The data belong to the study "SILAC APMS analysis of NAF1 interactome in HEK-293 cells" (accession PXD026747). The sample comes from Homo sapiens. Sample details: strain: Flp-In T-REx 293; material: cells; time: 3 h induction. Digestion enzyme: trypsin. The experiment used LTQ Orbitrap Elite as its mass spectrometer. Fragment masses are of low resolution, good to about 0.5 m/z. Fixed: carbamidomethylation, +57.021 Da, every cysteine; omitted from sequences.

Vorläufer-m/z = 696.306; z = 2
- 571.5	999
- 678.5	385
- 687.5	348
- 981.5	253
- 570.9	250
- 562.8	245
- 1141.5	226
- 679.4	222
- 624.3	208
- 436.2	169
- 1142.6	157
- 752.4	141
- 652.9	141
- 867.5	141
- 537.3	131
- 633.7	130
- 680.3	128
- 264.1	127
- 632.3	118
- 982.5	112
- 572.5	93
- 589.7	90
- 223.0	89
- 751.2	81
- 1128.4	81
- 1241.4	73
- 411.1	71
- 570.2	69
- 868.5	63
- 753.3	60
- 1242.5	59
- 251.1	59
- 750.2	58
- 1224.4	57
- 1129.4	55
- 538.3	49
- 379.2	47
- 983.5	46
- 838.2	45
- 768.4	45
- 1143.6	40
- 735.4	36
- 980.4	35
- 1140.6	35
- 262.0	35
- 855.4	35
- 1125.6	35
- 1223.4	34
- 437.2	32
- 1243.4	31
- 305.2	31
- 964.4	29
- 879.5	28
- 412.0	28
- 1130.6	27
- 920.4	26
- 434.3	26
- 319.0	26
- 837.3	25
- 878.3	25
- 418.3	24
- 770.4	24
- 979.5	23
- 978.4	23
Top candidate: SYCNDQSTGDIK(+4.03) - 0.99
PTMs: a SILAC label on K12 | Molecular formula: C55H82[2H]4N16O24S | Calculated monoisotopic mass: 1390.5973 Da | Cleavages seen: 11 of 11 | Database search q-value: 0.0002 | Taxon: Homo sapiens | Neutral mass: 1390.597 Da | Stretches of unproven order: none
Explained peaks: 223.0 [a2] | 251.1 [b2] | 264.1 [y2] | 379.2 [y3] | 411.1 [b3] | 418.3 [y4-H2O] | 434.3 [y8++] | 436.2 [y4] | 437.2 [y4 M+1] | 537.3 [y5] | 538.3 [y5 M+1] | 571.5 [y10++] | 624.3 [y6] | 652.9 [y11++] | 687.5 [p-H2O++] | 735.4 [y7-NH3] | 750.2 [b6-H2O] | 751.2 [b6-NH3] | 752.4 [y7] | 753.3 [y7 M+1] | 768.4 [b6] | 837.3 [b7-H2O] | 838.2 [b7-NH3] | 855.4 [b7] | 867.5 [y8] | 868.5 [y8 M+1] | 964.4 [y9-NH3] | 981.5 [y9] | 982.5 [y9 M+1] | 1128.4 [b10] | 1129.4 [b10 M+1] | 1141.5 [y10] | 1142.6 [y10 M+1] | 1223.4 [b11-H2O] | 1224.4 [b11-NH3] | 1241.4 [b11] | 1242.5 [b11 M+1]